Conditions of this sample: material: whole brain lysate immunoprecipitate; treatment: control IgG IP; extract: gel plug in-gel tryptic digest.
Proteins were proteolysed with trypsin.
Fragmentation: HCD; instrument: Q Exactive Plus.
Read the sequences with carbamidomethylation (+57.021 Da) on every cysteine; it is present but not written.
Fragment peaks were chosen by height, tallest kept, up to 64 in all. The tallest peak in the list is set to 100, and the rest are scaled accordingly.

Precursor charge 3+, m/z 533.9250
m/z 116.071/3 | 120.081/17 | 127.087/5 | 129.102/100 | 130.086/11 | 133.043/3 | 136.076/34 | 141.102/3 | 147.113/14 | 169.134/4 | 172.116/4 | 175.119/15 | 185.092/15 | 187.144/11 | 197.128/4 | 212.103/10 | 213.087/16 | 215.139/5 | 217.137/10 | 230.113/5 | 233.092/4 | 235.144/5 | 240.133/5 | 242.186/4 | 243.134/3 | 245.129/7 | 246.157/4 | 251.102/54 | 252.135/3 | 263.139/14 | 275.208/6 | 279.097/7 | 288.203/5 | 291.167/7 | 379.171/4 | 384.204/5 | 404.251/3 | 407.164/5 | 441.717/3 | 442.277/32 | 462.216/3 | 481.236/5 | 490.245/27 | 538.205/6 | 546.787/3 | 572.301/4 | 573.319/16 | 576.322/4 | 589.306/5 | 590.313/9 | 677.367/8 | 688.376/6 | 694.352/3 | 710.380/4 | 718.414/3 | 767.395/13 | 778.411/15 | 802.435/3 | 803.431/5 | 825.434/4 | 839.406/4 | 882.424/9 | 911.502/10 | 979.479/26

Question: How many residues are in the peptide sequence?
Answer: The peptide is 14 residues long.

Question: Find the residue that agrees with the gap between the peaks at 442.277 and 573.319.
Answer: A residue mass of 131.040, that of methionine (M), matches the observed gap of 131.042.

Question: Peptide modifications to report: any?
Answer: No modification to report.

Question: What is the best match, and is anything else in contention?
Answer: DYQTLPDGHMPAVR 99%

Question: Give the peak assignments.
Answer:
175.119 → y1
442.277 → y4
573.319 → y5
710.380 → y6
767.395 → y7
384.204 → y7++
882.424 → y8
441.717 → y8++
979.479 → y9
490.245 → y9++
546.787 → y10++
279.097 → b2
407.164 → b3
481.236 → y9-H2O++
251.102 → a2
538.205 → internal PDGHM
136.076 → immonium Y

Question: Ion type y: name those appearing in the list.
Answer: y1, y4, y5, y6, y7, y8, y9 and y10.

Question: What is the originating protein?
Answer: Actin-binding LIM protein 1 (Ablim1, Q8K4G5), residues 770 to 783.

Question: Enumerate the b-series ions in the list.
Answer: b2 and b3.

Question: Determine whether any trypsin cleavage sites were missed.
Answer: Zero missed sites.